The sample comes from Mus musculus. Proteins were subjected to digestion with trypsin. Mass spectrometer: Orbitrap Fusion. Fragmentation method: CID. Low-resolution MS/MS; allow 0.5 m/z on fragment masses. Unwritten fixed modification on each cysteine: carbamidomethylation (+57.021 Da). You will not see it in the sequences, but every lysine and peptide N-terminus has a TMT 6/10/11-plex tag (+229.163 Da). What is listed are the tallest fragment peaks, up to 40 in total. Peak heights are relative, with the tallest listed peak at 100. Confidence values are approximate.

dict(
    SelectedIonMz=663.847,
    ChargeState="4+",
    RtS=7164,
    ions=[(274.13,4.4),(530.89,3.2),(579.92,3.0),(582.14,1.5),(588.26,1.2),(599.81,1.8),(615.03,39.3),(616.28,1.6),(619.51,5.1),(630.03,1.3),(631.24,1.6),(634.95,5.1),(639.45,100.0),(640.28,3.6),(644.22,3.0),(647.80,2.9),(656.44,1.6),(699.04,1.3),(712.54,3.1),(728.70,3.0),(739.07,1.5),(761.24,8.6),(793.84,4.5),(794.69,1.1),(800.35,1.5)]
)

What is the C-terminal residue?
Arginine, i.e. R.

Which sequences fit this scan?
AAFS[Phospho]KDES[Phospho]KEPIVEVR 98%

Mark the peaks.
639.45 (prec-H3PO4++++); 615.03 (b10-H3PO4+++ or y5); 761.24 (y14+++ or b14-H3PO4+++); 274.13 (y2); 530.89 (b6-H3PO4++); 712.54 (y6); 644.22 (b7++); 579.92 (b6++); 588.26 (b4-H3PO4)